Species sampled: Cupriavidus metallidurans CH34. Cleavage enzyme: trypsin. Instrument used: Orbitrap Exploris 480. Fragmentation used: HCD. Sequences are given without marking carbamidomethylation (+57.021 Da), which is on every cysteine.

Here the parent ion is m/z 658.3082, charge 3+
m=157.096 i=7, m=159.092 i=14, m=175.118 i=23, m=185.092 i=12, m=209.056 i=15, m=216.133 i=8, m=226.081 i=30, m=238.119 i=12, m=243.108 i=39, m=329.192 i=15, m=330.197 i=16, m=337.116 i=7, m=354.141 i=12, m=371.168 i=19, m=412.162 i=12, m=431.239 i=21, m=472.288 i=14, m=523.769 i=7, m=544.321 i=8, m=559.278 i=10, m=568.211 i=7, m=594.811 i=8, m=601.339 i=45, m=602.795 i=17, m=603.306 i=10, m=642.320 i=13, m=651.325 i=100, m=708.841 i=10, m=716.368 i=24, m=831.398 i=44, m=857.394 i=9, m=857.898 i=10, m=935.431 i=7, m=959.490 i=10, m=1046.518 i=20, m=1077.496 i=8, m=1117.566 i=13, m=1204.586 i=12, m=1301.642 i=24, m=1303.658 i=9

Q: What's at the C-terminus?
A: Arginine, written R.

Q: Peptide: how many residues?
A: The peptide is 18 residues long.

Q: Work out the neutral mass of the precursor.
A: 1971.903 Da, found by subtracting 1.00728 from the m/z and multiplying the difference by 3.

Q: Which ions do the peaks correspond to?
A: 175.118 [y1 +R], 431.239 [y4 +GQA], 544.321 [y5 +L], 601.339 [y6 +G], 716.368 [y7 +D], 831.398 [y8 +D], 959.490 [y9 +K], 1046.518 [y10 +S], 523.769 [y10++], 1117.566 [y11 +A], 559.278 [y11++], 1204.586 [y12 +S], 602.795 [y12++], 1301.642 [y13 +P], 651.325 [y13++], 708.841 [y14++ +D], 243.108 [b2 +NQ], 371.168 [b3 +Q], 642.320 [y13-H2O++], 857.394 [y16-NH3++], 226.081 [b2-NH3], 354.141 [b3-NH3], 157.096 [PS-CO internal], 185.092 [PS internal], 216.133 [SK internal], 159.092 [imm. W], 857.898 [y16-NH3++ 13C]

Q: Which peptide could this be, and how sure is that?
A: NQQWDPSASKDDGLGQAR (confidence 99%)

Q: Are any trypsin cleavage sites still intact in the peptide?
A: missed=1; after K10.